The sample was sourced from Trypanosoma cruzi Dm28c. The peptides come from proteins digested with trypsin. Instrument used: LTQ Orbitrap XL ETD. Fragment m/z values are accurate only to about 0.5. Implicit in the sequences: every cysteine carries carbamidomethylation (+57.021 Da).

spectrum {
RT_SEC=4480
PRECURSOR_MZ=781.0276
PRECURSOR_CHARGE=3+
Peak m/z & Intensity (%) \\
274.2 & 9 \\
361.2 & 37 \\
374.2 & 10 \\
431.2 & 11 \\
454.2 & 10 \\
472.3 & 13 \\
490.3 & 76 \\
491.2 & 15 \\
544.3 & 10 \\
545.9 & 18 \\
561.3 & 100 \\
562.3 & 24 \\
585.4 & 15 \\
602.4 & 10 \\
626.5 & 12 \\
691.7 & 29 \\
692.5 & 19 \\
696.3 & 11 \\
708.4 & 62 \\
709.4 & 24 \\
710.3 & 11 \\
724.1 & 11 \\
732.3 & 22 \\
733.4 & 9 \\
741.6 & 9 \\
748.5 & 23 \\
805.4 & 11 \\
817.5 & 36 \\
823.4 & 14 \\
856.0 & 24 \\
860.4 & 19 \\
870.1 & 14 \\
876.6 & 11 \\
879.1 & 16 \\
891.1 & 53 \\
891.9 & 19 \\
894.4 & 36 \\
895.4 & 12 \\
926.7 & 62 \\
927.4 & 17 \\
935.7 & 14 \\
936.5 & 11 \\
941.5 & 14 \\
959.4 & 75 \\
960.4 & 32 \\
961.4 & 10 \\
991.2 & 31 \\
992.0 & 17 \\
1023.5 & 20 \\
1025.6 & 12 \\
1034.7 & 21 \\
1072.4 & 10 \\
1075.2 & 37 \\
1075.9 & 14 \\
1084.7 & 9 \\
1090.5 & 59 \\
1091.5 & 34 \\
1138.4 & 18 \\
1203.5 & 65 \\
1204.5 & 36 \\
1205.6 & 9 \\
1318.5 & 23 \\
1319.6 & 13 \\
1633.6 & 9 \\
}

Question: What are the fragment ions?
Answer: [(274.2, "y2 +VR"), (361.2, "y3 +S"), (490.3, "y4 +E"), (561.3, "y5 +A"), (708.4, "y6 +F"), (894.4, "y8 +EG"), (1023.5, "y9 +E"), (1138.4, "y10 +D"), (626.5, "y11(2+) +L"), (691.7, "y12(2+) +M"), (741.6, "y13(2+) +V"), (805.4, "y14(2+) +Q"), (879.1, "y15(2+) +M[Oxidation]"), (935.7, "y16(2+) +L"), (585.4, "b6"), (732.3, "b7 +M[Oxidation]"), (860.4, "b8 +Q"), (959.4, "b9 +V"), (1090.5, "b10 +M"), (545.9, "b10(2+)"), (1203.5, "b11 +L"), (602.4, "b11(2+)"), (1318.5, "b12 +D"), (1633.6, "b15 +EEG"), (817.5, "b15(2+)"), (891.1, "b16(2+) +F"), (926.7, "b17(2+) +A"), (991.2, "b18(2+) +E"), (1034.7, "b19(2+) +S"), (544.3, "y5-NH3"), (454.2, "b5-H2O"), (941.5, "b9-H2O"), (1025.6, "b19-H2O(2+)"), (1075.2, "b20-H2O(2+)"), (472.3, "b5 or y4-H2O"), (491.2, "y4 isotope"), (562.3, "y5 isotope"), (709.4, "y6 isotope"), (733.4, "b7 isotope"), (895.4, "y8 isotope"), (960.4, "b9 isotope"), (1091.5, "b10 isotope"), (1204.5, "b11 isotope"), (1319.6, "b12 isotope")]

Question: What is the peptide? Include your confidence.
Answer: {"EGADVLM[Oxidation]QVMLDEEGFAESVR": "99%"}

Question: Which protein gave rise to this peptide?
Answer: Uncharacterized protein (TCDM_06825, V5BFQ6), residues 155 to 175.

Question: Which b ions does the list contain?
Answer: b6, b7, b8, b9, b10, b11, b12, b15, b16, b17, b18 and b19.